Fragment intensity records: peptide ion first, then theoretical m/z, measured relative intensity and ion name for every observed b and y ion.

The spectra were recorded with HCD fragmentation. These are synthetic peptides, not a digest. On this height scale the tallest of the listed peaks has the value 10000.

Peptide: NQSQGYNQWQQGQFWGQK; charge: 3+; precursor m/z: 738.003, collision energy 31
1292.617; I=3025 y10
1234.524; I=414 b10
1106.538; I=1499 y9
978.479; I=4287 y8
920.386; I=4600 b8
850.421; I=9717 y7
792.327; I=532 b7
678.284; I=203 b6
665.341; I=2500 y5
518.272; I=6323 y4
515.221; I=732 b5
397.203; I=2749 y6^2+
332.193; I=7334 y3
330.141; I=1646 b3
243.109; I=4573 b2
147.113; I=10000 y1

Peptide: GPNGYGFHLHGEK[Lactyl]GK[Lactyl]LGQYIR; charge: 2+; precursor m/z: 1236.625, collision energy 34
1984.040; I=803 y16
1779.950; I=1833 y14
1642.891; I=4165 y13
1529.807; I=8872 y12
1392.748; I=10000 y11
1335.727; I=1436 y10
1206.684; I=2493 y9
1102.566; I=1011 y18^2+
1080.501; I=1665 b10
1006.568; I=2874 y8
992.524; I=566 y16^2+
964.013; I=663 y15^2+
949.547; I=748 y7
943.442; I=2424 b9
830.358; I=2920 b8
821.949; I=837 y13^2+
765.407; I=1571 y12^2+
749.430; I=649 y6
636.346; I=1902 y5
451.266; I=1072 y3
288.203; I=1321 y2
269.124; I=751 b3
175.119; I=3833 y1
155.081; I=540 b2

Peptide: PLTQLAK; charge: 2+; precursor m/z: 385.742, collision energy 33
673.424; I=5571 y6
560.340; I=8438 y5
440.250; I=3210 b4
331.234; I=6050 y3
312.192; I=2595 b3
218.150; I=5518 y2
211.144; I=5483 b2
147.113; I=10000 y1

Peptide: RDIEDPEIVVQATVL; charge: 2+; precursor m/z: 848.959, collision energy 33
1466.749; I=570 b13
1365.701; I=497 b12
1294.664; I=1394 b11
1166.605; I=6377 b10
1067.537; I=10000 b9
968.468; I=9814 b8
855.384; I=6597 b7
683.354; I=1210 b12^2+
629.289; I=8438 b5
583.806; I=1129 b10^2+
534.272; I=4268 b9^2+
514.262; I=601 b4
484.738; I=4719 b8^2+
428.196; I=577 b7^2+
231.170; I=960 y2

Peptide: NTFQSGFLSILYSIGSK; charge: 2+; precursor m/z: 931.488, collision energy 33
1499.810; I=2188 y14
1371.752; I=8813 y13
1284.720; I=6221 y12
1227.698; I=2118 y11
1080.630; I=6006 y10
967.546; I=8174 y9
880.514; I=2549 y8
782.347; I=1002 b7
767.430; I=7651 y7
654.346; I=8267 y6
491.282; I=8882 y5
491.225; I=570 b4
404.250; I=3613 y4
363.166; I=5547 b3
291.166; I=5625 y3
234.145; I=1370 y2
216.098; I=10000 b2
147.113; I=1476 y1

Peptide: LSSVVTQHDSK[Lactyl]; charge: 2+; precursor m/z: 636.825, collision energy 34
1159.559; I=2465 y10
1072.527; I=5215 y9
985.495; I=3079 y8
886.427; I=10000 y7
787.358; I=7998 y6
686.310; I=1912 y5
558.252; I=4355 y4
421.193; I=1037 y3
288.155; I=2964 b3
201.123; I=3618 b2
110.071; I=6177 immonium H

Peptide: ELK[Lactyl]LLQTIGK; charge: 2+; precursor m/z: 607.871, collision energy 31
1085.693; I=52 y9
1011.608; I=28 b8
972.609; I=3169 y8
898.524; I=118 b7
797.477; I=132 b6
772.493; I=9360 y7
669.418; I=431 b5
659.409; I=10000 y6
556.334; I=670 b4
546.325; I=4404 y5
543.350; I=446 y9^2+
486.808; I=1639 y8^2+
443.250; I=4170 b3
418.266; I=4661 y4
317.218; I=3372 y3
243.134; I=1230 b2
204.134; I=8335 y2
147.113; I=1847 y1

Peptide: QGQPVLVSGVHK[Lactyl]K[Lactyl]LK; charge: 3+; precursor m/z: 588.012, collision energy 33
1252.762; I=3613 y10
1139.678; I=4038 y9
1040.610; I=10000 y8
953.578; I=3086 y7
797.488; I=6982 y5
724.945; I=9023 y12^2+
676.419; I=1917 y11^2+
660.429; I=2224 y4
626.885; I=9917 y10^2+
570.343; I=4766 y9^2+
520.809; I=5259 y8^2+
460.313; I=1724 y3
399.248; I=5620 y5^2+
314.146; I=3491 b3
260.197; I=3660 y2
186.087; I=5327 b2
147.113; I=6992 y1

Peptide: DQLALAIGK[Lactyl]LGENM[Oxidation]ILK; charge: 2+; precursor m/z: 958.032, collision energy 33
1558.887; I=624 y14
1487.850; I=1075 y13
1374.766; I=2786 y12
1303.729; I=2905 y11
1190.645; I=7041 y10
1133.623; I=1313 y9
1095.641; I=254 b10
982.557; I=402 b9
933.507; I=2476 y8
820.423; I=4016 y7
782.441; I=370 b8
763.402; I=720 y6
725.419; I=791 b7
634.359; I=1332 y5
612.335; I=3879 b6
567.315; I=868 y9^2+
541.298; I=2683 b5
520.316; I=899 y4
428.214; I=6216 b4
373.281; I=546 y3
357.177; I=8467 b3
260.197; I=1144 y2
244.093; I=10000 b2
147.113; I=1116 y1

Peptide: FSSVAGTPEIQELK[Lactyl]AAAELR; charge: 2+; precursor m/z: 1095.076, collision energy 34
1768.944; I=866 y16
1697.907; I=1959 y15
1640.885; I=489 y14
1559.795; I=479 b14
1539.838; I=10000 y13
1442.785; I=888 y12
1313.742; I=1471 y11
1200.658; I=1985 y10
1072.600; I=1313 y9
943.557; I=1254 y8
830.473; I=931 y7
770.422; I=544 y13^2+
630.357; I=1469 y6
559.320; I=1176 y5
488.283; I=703 y4
417.246; I=650 y3
322.140; I=421 b3
288.203; I=1355 y2
235.108; I=650 b2
175.119; I=2469 y1

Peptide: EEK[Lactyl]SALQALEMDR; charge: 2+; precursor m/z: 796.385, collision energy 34
1333.678; I=1697 y11
1133.562; I=10000 y10
1046.530; I=5820 y9
975.493; I=7881 y8
862.409; I=7227 y7
734.350; I=6504 y6
730.362; I=372 b6
663.313; I=2666 y5
550.229; I=3445 y4
459.209; I=1888 b3
421.186; I=2174 y3
290.146; I=975 y2
259.092; I=606 b2
175.119; I=4775 y1

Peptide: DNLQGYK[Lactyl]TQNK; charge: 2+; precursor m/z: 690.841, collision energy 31
1234.570; I=61 b10
1151.605; I=511 y9
1038.521; I=1411 y8
910.463; I=6172 y7
891.421; I=54 b7
853.441; I=1174 y6
690.378; I=4592 y5
576.306; I=785 y9^2+
519.764; I=151 y8^2+
490.262; I=2227 y4
471.220; I=249 b4
455.735; I=18 y7^2+
446.214; I=148 b7^2+
427.224; I=707 y6^2+
389.214; I=904 y3
343.161; I=2186 b3
261.156; I=1500 y2
230.077; I=10000 b2
147.113; I=1307 y1